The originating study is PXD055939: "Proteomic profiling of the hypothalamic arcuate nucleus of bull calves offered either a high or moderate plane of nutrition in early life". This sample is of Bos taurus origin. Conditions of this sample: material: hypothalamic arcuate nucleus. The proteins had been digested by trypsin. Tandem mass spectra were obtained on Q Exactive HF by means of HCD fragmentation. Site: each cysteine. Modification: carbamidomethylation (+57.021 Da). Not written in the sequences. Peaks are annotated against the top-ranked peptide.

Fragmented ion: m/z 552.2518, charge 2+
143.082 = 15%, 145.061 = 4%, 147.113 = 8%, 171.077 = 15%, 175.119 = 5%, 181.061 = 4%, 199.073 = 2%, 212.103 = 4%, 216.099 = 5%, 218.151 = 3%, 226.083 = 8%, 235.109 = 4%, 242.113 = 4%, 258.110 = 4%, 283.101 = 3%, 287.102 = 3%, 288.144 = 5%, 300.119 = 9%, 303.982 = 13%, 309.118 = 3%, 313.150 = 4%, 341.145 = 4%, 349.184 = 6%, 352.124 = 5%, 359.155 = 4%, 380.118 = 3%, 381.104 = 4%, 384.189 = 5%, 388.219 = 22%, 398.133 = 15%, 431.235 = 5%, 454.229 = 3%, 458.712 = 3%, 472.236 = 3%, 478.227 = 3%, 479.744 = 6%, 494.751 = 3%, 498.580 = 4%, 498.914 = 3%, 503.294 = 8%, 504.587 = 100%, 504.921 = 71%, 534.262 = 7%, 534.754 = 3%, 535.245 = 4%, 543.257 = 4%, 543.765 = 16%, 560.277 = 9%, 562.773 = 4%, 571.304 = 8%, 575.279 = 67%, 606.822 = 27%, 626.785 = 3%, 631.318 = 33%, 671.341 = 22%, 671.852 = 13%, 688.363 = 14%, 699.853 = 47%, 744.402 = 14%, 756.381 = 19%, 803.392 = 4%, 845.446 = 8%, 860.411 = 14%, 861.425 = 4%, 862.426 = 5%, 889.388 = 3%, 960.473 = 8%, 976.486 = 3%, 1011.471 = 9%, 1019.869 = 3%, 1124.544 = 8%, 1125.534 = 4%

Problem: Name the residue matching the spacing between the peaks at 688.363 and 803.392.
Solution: Between the peaks lies a gap of 115.029, matching aspartate (D), for which the residue mass is 115.027.

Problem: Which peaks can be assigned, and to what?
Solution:
  175.119 y1
  349.184 y3
  478.227 y4
  575.279 y5
  288.144 y5^2
  688.363 y6
  803.392 y7
  860.411 y8
  671.341 y6-NH3
  226.083 b2-H2O
  398.133 b4-H2O
  216.099 a2

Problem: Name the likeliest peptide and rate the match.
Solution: ENGDLPESSR [almost certain, 99%]
Further peaks fit a co-eluting peptide: AADTLAEQQR [z=2] - b2 143.082, b3 258.110, b4 359.155, y3 431.235, y4 560.277, y5 631.318, y6 744.402, y7 845.446, y8 960.473